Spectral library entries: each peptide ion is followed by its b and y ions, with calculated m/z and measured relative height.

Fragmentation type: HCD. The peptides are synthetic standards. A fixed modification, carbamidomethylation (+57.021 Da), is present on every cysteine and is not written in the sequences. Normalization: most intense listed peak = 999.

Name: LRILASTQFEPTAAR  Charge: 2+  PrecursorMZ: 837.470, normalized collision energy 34
```text
175.119 [999] = y1+
246.156 [56] = y2+
270.192 [193] = b2+
317.193 [65] = y3+
515.294 [711] = y5+
567.398 [71] = b5+
791.405 [173] = y7+
883.536 [197] = b8+
919.463 [81] = y8+
1020.511 [162] = y9+
1030.604 [145] = b9+
1107.543 [362] = y10+
1159.647 [684] = b10+
1178.580 [413] = y11+
1291.664 [194] = y12+
1404.748 [252] = y13+
```

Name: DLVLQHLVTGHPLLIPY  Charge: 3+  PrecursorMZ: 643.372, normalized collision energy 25
```text
182.081 [12] = y1+
229.118 [21] = b2+
279.134 [895] = y2+
328.187 [24] = b3+
392.218 [12] = y3+
441.271 [9] = b4+
569.329 [3] = b5+
607.338 [22] = b11++
655.864 [9] = b12++
706.388 [7] = b6+
712.406 [98] = b13++
768.948 [568] = b14++
800.964 [6] = y14++
819.472 [9] = b7+
825.490 [999] = b15++
850.498 [18] = y15++
918.541 [13] = b8+
1019.588 [6] = b9+
1213.669 [19] = b11+
```

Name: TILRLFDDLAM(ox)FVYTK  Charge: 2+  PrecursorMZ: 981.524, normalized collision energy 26
```text
147.113 [204] = y1+
215.139 [119] = b2+
248.160 [510] = y2+
411.224 [825] = y3+
484.324 [143] = b4+
653.347 [587] = b11++
657.361 [170] = y5+
726.881 [471] = b12++
859.504 [999] = b7+
974.531 [849] = b8+
988.517 [218] = y8+
1103.544 [839] = y9+
1158.652 [173] = b10+
1305.687 [216] = b11+
1551.824 [284] = b13+
```

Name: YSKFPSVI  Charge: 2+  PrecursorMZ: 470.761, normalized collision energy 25
```text
132.102 [999] = y1+
231.170 [206] = y2+
251.103 [134] = b2+
312.163 [15] = b5++
318.202 [7] = y3+
355.679 [132] = b6++
379.198 [82] = b3+
405.213 [78] = b7++
415.255 [192] = y4+
526.266 [198] = b4+
562.324 [70] = y5+
623.319 [26] = b5+
690.419 [303] = y6+
710.351 [533] = b6+
777.451 [452] = y7+
809.419 [722] = b7+
```

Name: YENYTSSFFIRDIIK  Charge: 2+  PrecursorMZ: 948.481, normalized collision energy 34
```text
147.113 [400] = y1+
260.197 [322] = y2+
293.113 [999] = b2+
373.281 [84] = y3+
407.156 [690] = b3+
488.308 [66] = y4+
570.219 [131] = b4+
644.409 [193] = y5+
663.874 [44] = y11++
671.267 [37] = b5+
745.406 [63] = y12++
757.493 [123] = y6+
762.344 [48] = b12++
802.428 [128] = y13++
866.949 [43] = y14++
904.561 [258] = y7+
1051.630 [281] = y8+
1138.662 [350] = y9+
1225.694 [727] = y10+
1326.742 [847] = y11+
1489.805 [238] = y12+
1523.680 [239] = b12+
1603.848 [167] = y13+
1636.764 [50] = b13+
```

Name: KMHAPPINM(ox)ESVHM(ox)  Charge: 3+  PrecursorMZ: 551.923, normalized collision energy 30
```text
166.053 [255] = y1+
234.623 [12] = b4++
260.143 [25] = b2+
283.149 [369] = b5++
303.112 [290] = y2+
331.676 [999] = b6++
383.149 [68] = y6++
388.218 [315] = b7++
397.202 [89] = b3+
402.181 [78] = y3+
440.170 [160] = y7++
445.239 [246] = b8++
468.239 [379] = b4+
489.213 [242] = y4+
518.757 [88] = b9++
545.239 [73] = y9++
565.292 [174] = b5+
583.278 [54] = b10++
593.765 [304] = y10++
618.255 [234] = y5+
626.794 [18] = b11++
629.284 [36] = y11++
662.344 [29] = b6+
676.328 [13] = b12++
697.813 [12] = y12++
744.858 [27] = b13++
765.291 [158] = y6+
775.428 [177] = b7+
879.333 [266] = y7+
889.471 [52] = b8+
992.418 [25] = y8+
1089.470 [29] = y9+
```

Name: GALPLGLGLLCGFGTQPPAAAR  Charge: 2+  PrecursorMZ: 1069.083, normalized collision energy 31
```text
175.119 [80] = y1+
242.150 [65] = b3+
246.156 [67] = y2+
317.193 [77] = y3+
339.203 [78] = b4+
388.230 [15] = y4+
452.287 [30] = b5+
485.283 [99] = y5+
509.308 [162] = b6+
582.336 [999] = y6+
622.392 [75] = b7+
679.414 [85] = b8+
710.394 [104] = y7+
792.498 [114] = b9+
811.442 [82] = y8+
843.443 [14] = y17++
868.464 [262] = y9+
899.985 [12] = y18++
905.582 [51] = b10+
948.512 [294] = y19++
1005.054 [29] = y20++
1015.532 [107] = y10+
1065.613 [35] = b11+
1072.553 [373] = y11+
1232.584 [647] = y12+
1345.668 [476] = y13+
1458.752 [150] = y14+
1515.774 [620] = y15+
1628.858 [104] = y16+
1685.879 [175] = y17+
1798.963 [50] = y18+
1896.016 [69] = y19+
```

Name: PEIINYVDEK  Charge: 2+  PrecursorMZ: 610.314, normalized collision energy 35
```text
147.113 [466] = y1+
227.103 [999] = b2+
276.155 [191] = y2+
340.187 [351] = b3+
391.182 [222] = y3+
453.271 [49] = b4+
490.251 [146] = y4+
567.314 [44] = b5+
653.314 [140] = y5+
767.357 [250] = y6+
880.441 [267] = y7+
944.472 [44] = b8+
993.525 [257] = y8+
1122.568 [125] = y9+
```